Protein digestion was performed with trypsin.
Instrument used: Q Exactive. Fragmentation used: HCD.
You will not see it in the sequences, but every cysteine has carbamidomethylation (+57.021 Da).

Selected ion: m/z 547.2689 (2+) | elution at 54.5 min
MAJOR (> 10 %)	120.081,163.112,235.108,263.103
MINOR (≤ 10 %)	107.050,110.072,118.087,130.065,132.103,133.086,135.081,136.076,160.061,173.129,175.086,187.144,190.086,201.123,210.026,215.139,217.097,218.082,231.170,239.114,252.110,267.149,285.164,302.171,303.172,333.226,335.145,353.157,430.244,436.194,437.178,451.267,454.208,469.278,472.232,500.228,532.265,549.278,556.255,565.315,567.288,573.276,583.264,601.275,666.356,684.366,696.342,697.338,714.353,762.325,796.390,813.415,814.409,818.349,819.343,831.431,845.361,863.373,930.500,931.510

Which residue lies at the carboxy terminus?
Valine (V).

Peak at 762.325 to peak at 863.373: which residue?
The step is 101.048; threonine (T) has residue mass 101.048 and matches it.

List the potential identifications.
DFFTNHTLV (0.99)

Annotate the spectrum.
235.108 is a_2, 120.081 is imm. F, 263.103 is b_2, 118.087 is y_1, 454.208 is int. TNHT, 110.072 is imm. H, 187.144 is int. TL-CO, 353.157 is int. TNH, 831.431 is y_7, 451.267 is y_4-H2O, 215.139 is int. TL, 469.278 is y_4, 813.415 is y_7-H2O, 252.110 is int. NH, 684.366 is y_6, 239.114 is int. HT, 845.361 is b_7-H2O, 666.356 is y_6-H2O, 500.228 is int. FTNH, 335.145 is int. TNH-H2O, 863.373 is b_7, 814.409 is y_7-NH3, 231.170 is y_2, 565.315 is y_5-H2O, 762.325 is b_6

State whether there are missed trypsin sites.
The peptide contains none.

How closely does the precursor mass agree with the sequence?
The expected m/z is 547.2693, making the error -0.7 ppm.